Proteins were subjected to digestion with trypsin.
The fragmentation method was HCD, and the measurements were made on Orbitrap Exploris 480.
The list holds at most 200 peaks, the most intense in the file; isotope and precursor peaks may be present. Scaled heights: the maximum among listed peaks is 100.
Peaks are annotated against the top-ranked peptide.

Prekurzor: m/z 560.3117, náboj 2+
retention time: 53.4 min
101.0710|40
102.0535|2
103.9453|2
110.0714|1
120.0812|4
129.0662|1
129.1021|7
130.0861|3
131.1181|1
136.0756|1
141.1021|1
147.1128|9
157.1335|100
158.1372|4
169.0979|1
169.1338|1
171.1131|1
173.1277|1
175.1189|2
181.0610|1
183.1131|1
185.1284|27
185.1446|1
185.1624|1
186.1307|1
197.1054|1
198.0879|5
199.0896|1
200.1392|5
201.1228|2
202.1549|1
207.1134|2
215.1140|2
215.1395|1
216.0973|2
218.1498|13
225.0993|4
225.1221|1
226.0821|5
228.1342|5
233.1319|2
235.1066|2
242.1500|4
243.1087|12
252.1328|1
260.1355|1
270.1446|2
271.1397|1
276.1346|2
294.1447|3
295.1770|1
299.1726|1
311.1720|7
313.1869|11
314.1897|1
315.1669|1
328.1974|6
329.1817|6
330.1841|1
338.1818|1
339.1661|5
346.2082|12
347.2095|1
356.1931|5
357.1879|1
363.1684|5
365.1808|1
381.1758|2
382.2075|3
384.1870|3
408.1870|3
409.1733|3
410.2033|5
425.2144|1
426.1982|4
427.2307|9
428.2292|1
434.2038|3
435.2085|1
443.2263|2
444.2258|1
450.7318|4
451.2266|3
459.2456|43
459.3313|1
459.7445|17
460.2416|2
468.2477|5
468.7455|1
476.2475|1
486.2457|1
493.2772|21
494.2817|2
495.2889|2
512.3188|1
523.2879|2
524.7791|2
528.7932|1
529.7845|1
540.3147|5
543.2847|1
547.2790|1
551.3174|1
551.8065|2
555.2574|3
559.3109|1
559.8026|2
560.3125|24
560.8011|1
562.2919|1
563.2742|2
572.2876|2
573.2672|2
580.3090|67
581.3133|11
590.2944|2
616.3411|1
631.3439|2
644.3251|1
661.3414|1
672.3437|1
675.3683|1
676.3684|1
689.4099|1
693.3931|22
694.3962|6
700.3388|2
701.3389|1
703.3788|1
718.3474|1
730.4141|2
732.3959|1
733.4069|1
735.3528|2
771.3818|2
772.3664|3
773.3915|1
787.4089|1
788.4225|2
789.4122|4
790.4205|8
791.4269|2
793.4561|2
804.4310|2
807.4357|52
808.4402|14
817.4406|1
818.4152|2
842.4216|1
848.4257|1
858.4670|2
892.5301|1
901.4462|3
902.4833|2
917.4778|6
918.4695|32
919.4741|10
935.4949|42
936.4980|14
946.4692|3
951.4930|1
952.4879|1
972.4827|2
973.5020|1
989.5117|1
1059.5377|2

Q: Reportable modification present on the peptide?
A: Modifications to report: none.

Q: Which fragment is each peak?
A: 147.1128 [y1 +K]; 218.1498 [y2 +A]; 346.2082 [y3 +Q]; 493.2772 [y4 +F]; 580.3090 [y5 +S]; 693.3931 [y6 +I]; 807.4357 [y7 +N]; 935.4949 [y8 +Q]; 468.2477 [y8²⁺]; 185.1284 [b2 +AI]; 313.1869 [b3 +Q]; 427.2307 [b4 +N]; 540.3147 [b5 +I]; 973.5020 [b9]; 129.1021 [y1-H2O]; 130.0861 [y1-NH3]; 200.1392 [y2-H2O]; 201.1228 [y2-NH3]; 328.1974 [y3-H2O]; 329.1817 [y3-NH3]; 476.2475 [y4-NH3]; 917.4778 [y8-H2O]; 918.4695 [y8-NH3]; 459.2456 [y8-H2O²⁺]; 295.1770 [b3-H2O]; 410.2033 [b4-NH3]; 523.2879 [b5-NH3]; 157.1335 [a2]; 512.3188 [a5]; 560.3125 [parent²⁺]; 207.1134 [int. SF-CO]; 215.1140 [int. QN-CO]; 228.1342 [int. NI]; 235.1066 [int. SF]; 242.1500 [int. IQ]; 243.1087 [int. QN]; 276.1346 [int. FQ]; 315.1669 [int. NIS]; 356.1931 [int. IQN]; 363.1684 [int. SFQ]; 434.2038 [int. SFQA]; 443.2263 [int. QNIS]; 101.0710 [imm. Q]; 120.0812 [imm. F]; 158.1372 [a2 M+1]; 186.1307 [b2 M+1]; 314.1897 [b3 M+1]; 330.1841 [y3-NH3 M+1]; 347.2095 [y3 M+1]; 435.2085 [int. SFQA M+1]; 459.7445 [y8-H2O²⁺ M+1]; 460.2416 [y8-H2O²⁺ M+2]; 468.7455 [y8²⁺ M+1]; 494.2817 [y4 M+1]; 581.3133 [y5 M+1]; 694.3962 [y6 M+1]; 808.4402 [y7 M+1]; 919.4741 [y8-NH3 M+1]; 936.4980 [y8 M+1]

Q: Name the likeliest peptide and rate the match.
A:
  AIQNISFQAK, very strong

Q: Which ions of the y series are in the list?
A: y1, y2, y3, y4, y5, y6, y7 and y8.

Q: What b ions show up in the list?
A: b2, b3, b4, b5 and b9.

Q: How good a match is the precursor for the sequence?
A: Theory gives m/z 560.3115; the error is then +0.4 ppm.